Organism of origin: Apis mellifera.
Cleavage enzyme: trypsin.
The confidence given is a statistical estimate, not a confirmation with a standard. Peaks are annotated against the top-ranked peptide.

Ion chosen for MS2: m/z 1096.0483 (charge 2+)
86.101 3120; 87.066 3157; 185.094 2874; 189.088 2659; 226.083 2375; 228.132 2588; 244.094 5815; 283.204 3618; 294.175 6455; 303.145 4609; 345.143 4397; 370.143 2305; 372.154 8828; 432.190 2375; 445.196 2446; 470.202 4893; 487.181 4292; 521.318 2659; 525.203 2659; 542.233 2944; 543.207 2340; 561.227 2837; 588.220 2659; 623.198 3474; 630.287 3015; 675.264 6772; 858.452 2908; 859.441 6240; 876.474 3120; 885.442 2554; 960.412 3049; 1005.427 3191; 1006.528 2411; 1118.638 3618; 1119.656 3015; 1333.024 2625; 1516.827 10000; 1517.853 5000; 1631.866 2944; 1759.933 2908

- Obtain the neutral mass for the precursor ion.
  2190.082 Da, the result of (m/z minus 1.00728) times 2.

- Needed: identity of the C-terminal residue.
  Lysine (K)

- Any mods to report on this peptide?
  No, nothing to report.

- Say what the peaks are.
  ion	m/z
b2	189.088
y2	294.175
internal TNE	345.143
internal NEQ	372.154
b4	432.190
internal NEQD	487.181
y4	521.318
b5-H2O	542.233
b5-NH3	543.207
b6	675.264
y7-NH3	859.441
y7	876.474
b9	960.412
y9	1118.638
y9 M+1	1119.656
y13	1516.827
y13 M+1	1517.853
y14	1631.866
y15	1759.933

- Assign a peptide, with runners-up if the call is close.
  STNEQDPSTLLEQNLNIFK
Assignment confidence: very strong

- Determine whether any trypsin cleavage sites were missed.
  None were missed.